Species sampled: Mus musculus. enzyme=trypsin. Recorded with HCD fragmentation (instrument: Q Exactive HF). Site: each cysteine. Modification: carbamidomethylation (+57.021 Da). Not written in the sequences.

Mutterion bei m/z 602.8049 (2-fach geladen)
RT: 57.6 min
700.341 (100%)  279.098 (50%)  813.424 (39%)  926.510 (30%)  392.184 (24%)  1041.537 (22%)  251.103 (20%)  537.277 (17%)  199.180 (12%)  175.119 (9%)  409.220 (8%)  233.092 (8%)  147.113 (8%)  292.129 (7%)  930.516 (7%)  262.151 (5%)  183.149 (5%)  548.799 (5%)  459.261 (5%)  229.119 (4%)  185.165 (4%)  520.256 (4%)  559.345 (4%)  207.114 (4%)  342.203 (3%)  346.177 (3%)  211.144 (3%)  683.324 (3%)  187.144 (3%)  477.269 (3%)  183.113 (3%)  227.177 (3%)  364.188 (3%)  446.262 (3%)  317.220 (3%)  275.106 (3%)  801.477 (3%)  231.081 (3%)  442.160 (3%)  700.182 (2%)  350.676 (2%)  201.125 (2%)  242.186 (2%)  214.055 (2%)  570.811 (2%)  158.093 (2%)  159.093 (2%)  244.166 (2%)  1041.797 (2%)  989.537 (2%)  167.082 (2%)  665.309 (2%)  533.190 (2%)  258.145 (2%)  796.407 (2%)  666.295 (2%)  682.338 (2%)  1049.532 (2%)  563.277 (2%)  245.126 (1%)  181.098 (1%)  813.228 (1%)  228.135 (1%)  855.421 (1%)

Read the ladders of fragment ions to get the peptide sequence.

For the precursor at m/z 602.8049 in charge state 2+, the neutral mass is 1203.595 Da.

Start at 19.018 (water plus a proton) and follow the y series from the C-terminus:
y1 175.119: +156.101 = R
y2 262.151: +87.032 = S
y3 409.220: +147.069 = F
y4 537.277: +128.057 = Q
y5 700.341: +163.064 = Y
y6 813.424: +113.083 = L/I
y7 926.510: +113.086 = L/I
y8 1041.537: +115.027 = D
Taking the last y ion from MH+ leaves 163.07 = Y

b ions read from the N-terminal end; the starting point is a proton (1.007):
b2 279.098: +278.091 = a gap that may be D + Y, or F + M, or M + M(+15.99) (this step gives no order)
b3 392.184: +113.086 = L/I

The spectrum is assigned to YDLIYQFSR, calculated mass 1203.592 Da. Telling L from I takes more than these masses.

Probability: 99%
Peak assignments: {"y1-NH3": 158.09, "y1": 175.12, "int(LI-CO)": 199.18, "int(DL-CO)": 201.13, "int(LI)": 227.18, "int(DL)": 229.12, "y2-NH3": 245.13, "a2": 251.10, "y2": 262.15, "b2": 279.10, "int(YQ)": 292.13, "int(DLI)": 342.20, "y5++": 350.68, "a3": 364.19, "b3": 392.18, "y3": 409.22, "y4-NH3": 520.26, "y4": 537.28, "y5": 700.34, "y6-NH3": 796.41, "y6": 813.42, "y7": 926.51, "y8": 1041.54}